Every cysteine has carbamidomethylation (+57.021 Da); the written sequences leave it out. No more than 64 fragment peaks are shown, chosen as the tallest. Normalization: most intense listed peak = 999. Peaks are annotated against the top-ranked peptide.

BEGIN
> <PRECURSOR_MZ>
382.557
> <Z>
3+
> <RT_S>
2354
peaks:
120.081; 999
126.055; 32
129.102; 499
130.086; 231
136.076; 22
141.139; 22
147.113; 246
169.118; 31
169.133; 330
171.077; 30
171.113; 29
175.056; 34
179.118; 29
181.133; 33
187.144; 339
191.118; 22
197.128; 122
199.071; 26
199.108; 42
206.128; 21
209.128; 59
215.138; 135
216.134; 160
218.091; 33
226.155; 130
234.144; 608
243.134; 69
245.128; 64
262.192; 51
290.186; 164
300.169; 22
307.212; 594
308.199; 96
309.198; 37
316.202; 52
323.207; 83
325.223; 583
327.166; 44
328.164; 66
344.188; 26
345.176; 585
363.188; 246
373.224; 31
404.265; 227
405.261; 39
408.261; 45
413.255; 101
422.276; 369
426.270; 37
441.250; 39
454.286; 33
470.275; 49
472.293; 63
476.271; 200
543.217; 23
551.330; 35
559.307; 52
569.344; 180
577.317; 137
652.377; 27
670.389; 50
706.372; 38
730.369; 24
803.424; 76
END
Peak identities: 147.113 y1 +K, 234.144 y2 +S, 363.188 y3 +E, 476.271 y4 +I, 577.317 y5 +T, 226.155 b2 +KP, 325.223 b3 +V, 422.276 b4 +P, 569.344 b5 +F, 670.389 b6 +T, 129.102 y1-H2O, 130.086 y1-NH3, 216.134 y2-H2O, 345.176 y3-H2O, 559.307 y5-H2O, 706.372 y6-H2O, 803.424 y7-H2O, 209.128 b2-NH3, 307.212 b3-H2O, 308.199 b3-NH3, 404.265 b4-H2O, 551.330 b5-H2O, 652.377 b6-H2O, 169.133 internal PV-CO, 187.144 internal TI-CO, 197.128 internal PV, 215.138 internal TI, 243.134 internal IE, 245.128 internal PF, 441.250 internal PVPF, 120.081 immonium F
Suggested sequence: KPVPFTIESK (high, 99%)
Modifications: none | Formula: C54H88N12O15 | Calculated monoisotopic mass: 1144.6492 Da | Share of listed intensity explained: 84% | Species: Planoprotostelium fungivorum | Order not fixed by the main ion series: K1-P2

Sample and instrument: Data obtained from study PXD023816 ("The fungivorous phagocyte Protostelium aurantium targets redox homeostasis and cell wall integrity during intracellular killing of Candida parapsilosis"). Organisms in this study: Lodderomyces parapsilosis and Planoprotostelium fungivorum. Amoebae sonicated; granule-enriched pellet extracted with 2% acetic acid, concentrated (10 kDa filter), reduced, alkylated, precipitated, trypsin/LysC digested; nano-LC (Acclaim PepMap C18, 50 cm) on Q Exactive HF, positive mode, data-dependent Top15 HCD. Sample conditions: material: amoeba trophozoite cytoplasmic granules; medium: 2 mM phosphate buffer with Candida parapsilosis as food; extract: 2% acetic acid extract of membrane pellet, 10 kDa concentrated. Proteolytic enzyme: trypsin. Spectra were acquired on Q Exactive HF.